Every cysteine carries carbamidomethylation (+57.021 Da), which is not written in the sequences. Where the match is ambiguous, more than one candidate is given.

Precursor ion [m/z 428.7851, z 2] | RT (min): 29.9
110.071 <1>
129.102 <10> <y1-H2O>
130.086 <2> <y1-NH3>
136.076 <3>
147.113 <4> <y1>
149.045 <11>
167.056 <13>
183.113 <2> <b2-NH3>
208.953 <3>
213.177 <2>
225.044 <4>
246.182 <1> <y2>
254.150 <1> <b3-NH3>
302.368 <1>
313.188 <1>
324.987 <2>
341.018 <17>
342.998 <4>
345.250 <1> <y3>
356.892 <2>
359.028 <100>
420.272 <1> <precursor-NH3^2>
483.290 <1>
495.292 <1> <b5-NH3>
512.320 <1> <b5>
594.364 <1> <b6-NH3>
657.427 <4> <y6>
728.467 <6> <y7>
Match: KAALQVVK
Certainty: 90%
Lower-ranked matches: none in contention
Intensity explained: 17% | Backbone bonds with an ion: 5 of 7 | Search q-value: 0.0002 | Protein's organism: Saccharomyces cerevisiae | Measured neutral mass: 855.556 Da

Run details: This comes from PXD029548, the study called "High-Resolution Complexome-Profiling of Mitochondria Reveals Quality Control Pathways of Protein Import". The sample analysed here came from Saccharomyces cerevisiae. Conditions of this sample: material: isolated mitochondria; extract: digitonin-solubilised protein complexes, blue native gel slice; fraction: gel slice 113. Enzyme: trypsin. The measurements were made on Orbitrap Exploris 480.